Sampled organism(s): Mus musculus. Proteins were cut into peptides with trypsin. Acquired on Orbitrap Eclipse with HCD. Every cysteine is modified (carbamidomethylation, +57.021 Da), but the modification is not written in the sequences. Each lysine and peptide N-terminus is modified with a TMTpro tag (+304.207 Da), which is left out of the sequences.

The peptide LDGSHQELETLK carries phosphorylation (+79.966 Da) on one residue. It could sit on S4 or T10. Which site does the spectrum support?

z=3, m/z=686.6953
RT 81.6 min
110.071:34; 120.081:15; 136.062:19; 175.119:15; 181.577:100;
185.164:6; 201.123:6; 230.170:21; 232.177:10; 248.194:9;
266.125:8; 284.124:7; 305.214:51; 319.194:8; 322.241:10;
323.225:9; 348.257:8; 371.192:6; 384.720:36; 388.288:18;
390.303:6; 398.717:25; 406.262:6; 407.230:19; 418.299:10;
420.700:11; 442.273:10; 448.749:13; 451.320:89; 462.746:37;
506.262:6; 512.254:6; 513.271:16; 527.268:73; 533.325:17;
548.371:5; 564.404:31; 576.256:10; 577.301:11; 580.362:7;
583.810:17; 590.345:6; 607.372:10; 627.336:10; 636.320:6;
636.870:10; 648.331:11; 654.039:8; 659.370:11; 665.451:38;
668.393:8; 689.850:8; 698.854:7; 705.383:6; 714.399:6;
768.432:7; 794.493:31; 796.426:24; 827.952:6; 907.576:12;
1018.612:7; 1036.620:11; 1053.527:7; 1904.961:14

When tested against y3 at 665.451, y4 at 794.493 and y5 at 907.576, the placement at S4 holds and the placement at T10 does not. The peptide is LDGS[Phospho]HQELETLK, with the modification on S4.

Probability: 99%
Peak labels: y1 (451.320); b7-H3PO4++ (527.268); intact tag (305.214); y3 (665.451); b6-H3PO4++ (462.746); immonium H (110.071); y4 (794.493); y2 (564.404); b5-H3PO4++ (398.717); b5-H3PO4 (796.426); b2 (533.325); b8-H3PO4++ (583.810); y5 (907.576); b9-H3PO4++ (648.331); b4-H3PO4 (659.370); y6 (1036.620); b1 (418.299); b7++ (576.256); precursor-H3PO4+++ (654.039); internal HQ (266.125); b7-H3PO4 (1053.527); b10-H3PO4++ (698.854); y6-H2O (1018.612); a1 (390.303); internal QEL (371.192); y10-H3PO4++ (714.399); b3 (590.345)